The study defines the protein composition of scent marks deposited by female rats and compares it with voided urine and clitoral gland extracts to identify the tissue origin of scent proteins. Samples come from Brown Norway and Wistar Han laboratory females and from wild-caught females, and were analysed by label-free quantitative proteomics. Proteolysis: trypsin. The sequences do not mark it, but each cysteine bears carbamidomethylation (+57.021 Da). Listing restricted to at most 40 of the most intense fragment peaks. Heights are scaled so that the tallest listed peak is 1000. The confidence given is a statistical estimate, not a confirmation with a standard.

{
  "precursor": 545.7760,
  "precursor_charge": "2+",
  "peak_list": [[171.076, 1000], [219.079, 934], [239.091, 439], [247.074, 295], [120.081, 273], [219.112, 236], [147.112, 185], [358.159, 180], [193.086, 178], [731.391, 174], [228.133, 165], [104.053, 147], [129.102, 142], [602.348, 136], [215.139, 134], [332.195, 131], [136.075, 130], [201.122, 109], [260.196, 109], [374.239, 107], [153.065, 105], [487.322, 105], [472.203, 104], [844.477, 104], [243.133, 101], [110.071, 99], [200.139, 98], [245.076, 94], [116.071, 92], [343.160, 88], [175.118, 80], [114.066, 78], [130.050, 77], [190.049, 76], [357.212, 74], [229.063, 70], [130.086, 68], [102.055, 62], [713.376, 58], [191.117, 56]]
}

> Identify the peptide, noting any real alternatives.
DMLEDLNIK - secure, 99%

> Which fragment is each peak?
102.055: imm. E; 104.053: imm. M; 129.102: y_1-H2O; 130.086: y_1-NH3; 147.112: y_1; 219.079: a_2; 229.063: b_2-H2O; 247.074: b_2; 260.196: y_2; 343.160: internal-DLN; 357.212: y_3-NH3; 358.159: internal-LED; 374.239: y_3; 472.203: internal-EDLN; 487.322: y_4; 602.348: y_5; 713.376: y_6-H2O; 731.391: y_6; 844.477: y_7